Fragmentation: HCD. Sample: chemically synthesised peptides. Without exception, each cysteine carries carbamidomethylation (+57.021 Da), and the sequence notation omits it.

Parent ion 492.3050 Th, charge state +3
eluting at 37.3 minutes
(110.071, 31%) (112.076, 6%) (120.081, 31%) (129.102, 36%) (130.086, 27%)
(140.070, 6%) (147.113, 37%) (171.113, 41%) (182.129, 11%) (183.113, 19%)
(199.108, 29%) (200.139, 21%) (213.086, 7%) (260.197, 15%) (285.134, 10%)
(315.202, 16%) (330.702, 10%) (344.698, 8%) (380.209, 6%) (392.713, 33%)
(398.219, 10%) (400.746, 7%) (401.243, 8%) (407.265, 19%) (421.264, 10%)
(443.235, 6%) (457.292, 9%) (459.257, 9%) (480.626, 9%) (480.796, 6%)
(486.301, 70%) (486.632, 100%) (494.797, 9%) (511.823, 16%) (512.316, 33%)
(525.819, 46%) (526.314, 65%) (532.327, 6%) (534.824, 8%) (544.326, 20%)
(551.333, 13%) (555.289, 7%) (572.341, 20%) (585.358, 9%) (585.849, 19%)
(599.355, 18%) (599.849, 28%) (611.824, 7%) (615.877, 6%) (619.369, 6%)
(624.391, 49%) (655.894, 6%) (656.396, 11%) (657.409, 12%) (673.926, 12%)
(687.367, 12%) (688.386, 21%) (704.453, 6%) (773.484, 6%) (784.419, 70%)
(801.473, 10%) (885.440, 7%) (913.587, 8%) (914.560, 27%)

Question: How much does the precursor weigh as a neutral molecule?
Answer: The value is 1473.893 Da, the product of (m/z − 1.00728) and 3.

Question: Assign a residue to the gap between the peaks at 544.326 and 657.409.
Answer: Subtraction gives 113.083, which matches the residue mass of leucine or isoleucine (L/I) (113.084).

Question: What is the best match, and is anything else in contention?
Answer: QVALRHLIHFLK (99%)

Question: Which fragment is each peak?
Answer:
precursor-NH3^3+	486.632
precursor-H2O^3+	486.301
b9-NH3^2+	526.314
y10^2+	624.391
b9-H2O^2+	525.819
internal VA	171.113
y1	147.113
y1-H2O	129.102
Imm-F	120.081
Imm-H	110.071
b10-NH3^2+	599.849
y1-NH3	130.086
b8-NH3	914.560
b6-NH3	688.386
a2	200.139
y4	544.326
y3	407.265
b10-H2O^2+	599.355
y2	260.197
b5-NH3	551.333
y11^2+	673.926
y5	657.409
b7-NH3	801.473
internal IHF	398.219
internal HF	285.134
b8-H2O^2+	457.292
b9^2+	534.824
b7-NH3^2+	401.243
b6-NH3^2+	344.698
b7-H2O^2+	400.746
y10-NH3^2+	615.877
y8^2+	532.327
b11-H2O^2+	655.894

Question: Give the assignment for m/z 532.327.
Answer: You are looking at y8^2+ at m/z 532.327, which corresponds to the last 8 residues (RHLIHFLK), charge 2+.

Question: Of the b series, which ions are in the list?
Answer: b9.

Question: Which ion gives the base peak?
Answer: Assignment for m/z 486.632: precursor-NH3^3+, i.e. the whole peptide after loss of ammonia.

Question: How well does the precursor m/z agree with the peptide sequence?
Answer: From the calculated m/z, 492.3050, an error of 0.0 ppm follows.